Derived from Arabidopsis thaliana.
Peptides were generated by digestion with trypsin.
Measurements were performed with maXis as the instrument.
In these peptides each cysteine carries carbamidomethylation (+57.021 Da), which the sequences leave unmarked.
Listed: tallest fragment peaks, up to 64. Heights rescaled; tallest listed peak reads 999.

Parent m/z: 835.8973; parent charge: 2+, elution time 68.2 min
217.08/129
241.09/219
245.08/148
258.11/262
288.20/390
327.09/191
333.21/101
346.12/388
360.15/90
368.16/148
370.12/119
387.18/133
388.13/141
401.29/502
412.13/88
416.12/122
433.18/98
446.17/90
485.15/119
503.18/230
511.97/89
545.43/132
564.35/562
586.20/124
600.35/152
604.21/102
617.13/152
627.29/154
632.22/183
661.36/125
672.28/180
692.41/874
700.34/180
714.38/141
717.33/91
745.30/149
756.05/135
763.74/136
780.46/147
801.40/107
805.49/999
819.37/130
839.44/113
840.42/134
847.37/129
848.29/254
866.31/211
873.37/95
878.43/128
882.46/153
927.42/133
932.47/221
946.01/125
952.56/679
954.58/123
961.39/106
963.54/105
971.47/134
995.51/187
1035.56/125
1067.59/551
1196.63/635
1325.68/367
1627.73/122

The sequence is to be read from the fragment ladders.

The precursor is at m/z 835.8973, its charge is 2+, and its neutral mass is 1669.780 Da.

The y series is read from the C-terminus and starts from water plus a proton (19.018):
y2 288.20: +269.18 = possibly L/I + R
y3 401.29: +113.09 = L/I
y4 564.35: +163.06 = Y
y5 692.41: +128.06 = Q
y6 805.49: +113.08 = L/I
y7 952.56: +147.07 = F
y8 1067.59: +115.03 = D
y9 1196.63: +129.04 = E
y10 1325.68: +129.05 = E
End of the y ladder to MH+: 345.11 = a gap (residues unknown)

For the b series, read from the N-terminus and start from a proton (1.007):
b2 217.08: +216.07 = possibly D + T, or E + S
b3 346.12: +129.04 = E
b5 604.21: +258.09 = perhaps E + E
b7 866.31: +262.10 = possibly D + F, or M + M

Sequence with mass gaps: [gap 216.07]EEEDFLQYL[gap 269.18]. Leu and Ile weigh the same, so both are written L.

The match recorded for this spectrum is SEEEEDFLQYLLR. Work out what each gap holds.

SE accounts for the 216.07 gap (calc. 216.075).
LR accounts for the 269.18 gap (calc. 269.185).
Whole peptide: calculated 1669.784 Da, measured 1669.780.

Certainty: 99%
Annotation: 288.20 y2; 401.29 y3; 564.35 y4; 692.41 y5; 805.49 y6; 952.56 y7; 1067.59 y8; 1196.63 y9; 1325.68 y10; 217.08 b2; 346.12 b3; 604.21 b5; 866.31 b7; 586.20 b5-H2O; 848.29 b7-H2O; 961.39 b8-H2O; 370.12 internal-EEE-H2O; 388.13 internal-EEE